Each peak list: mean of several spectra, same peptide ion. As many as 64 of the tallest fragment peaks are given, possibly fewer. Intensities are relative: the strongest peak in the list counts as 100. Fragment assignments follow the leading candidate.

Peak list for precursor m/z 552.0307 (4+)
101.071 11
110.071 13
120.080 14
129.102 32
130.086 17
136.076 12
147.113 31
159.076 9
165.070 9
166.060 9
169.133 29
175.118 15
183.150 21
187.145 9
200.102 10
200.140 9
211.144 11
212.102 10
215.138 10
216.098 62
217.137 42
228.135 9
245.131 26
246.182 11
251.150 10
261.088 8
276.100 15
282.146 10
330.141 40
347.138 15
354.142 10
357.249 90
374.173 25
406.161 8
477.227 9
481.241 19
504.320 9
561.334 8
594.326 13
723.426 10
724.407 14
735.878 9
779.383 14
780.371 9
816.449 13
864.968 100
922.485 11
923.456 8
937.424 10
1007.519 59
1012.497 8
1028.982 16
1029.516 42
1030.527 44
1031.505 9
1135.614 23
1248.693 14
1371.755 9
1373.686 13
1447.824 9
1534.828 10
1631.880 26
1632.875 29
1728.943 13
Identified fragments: 101.071 -> Q immonium, 120.080 -> F immonium, 129.102 -> y(1)-H2O, 130.086 -> y(1)-NH3, 136.076 -> Y immonium, 147.113 -> y(1), 159.076 -> internal-SA, 183.150 -> internal-PL-CO, 200.102 -> internal-AQ, 211.144 -> internal-PL, 212.102 -> internal-NP, 216.098 -> internal-TN, 217.137 -> internal-FP-CO, 245.131 -> internal-FP, 282.146 -> internal-PPS, 330.141 -> internal-TNN, 357.249 -> y(3), 481.241 -> internal-PPSAQ, 504.320 -> y(4), 561.334 -> y(5), 594.326 -> internal-PPSAQI, 724.407 -> y(6), 816.449 -> y(15) 2+, 864.968 -> y(16) 2+, 1007.519 -> y(9), 1029.516 -> y(19) 2+, 1135.614 -> y(10), 1248.693 -> y(11), 1447.824 -> y(13), 1534.828 -> y(14), 1631.880 -> y(15), 1632.875 -> y(15) isotope, 1728.943 -> y(16)
Matches:
1. M(+15.99)TNNPPSAQIKPGEYGFPLK, 0.65
2. M(+15.99)TNNPPSAQIKPGEYGFPIK, 0.35

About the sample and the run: Source organism: Escherichia coli. Precursors were fragmented using HCD.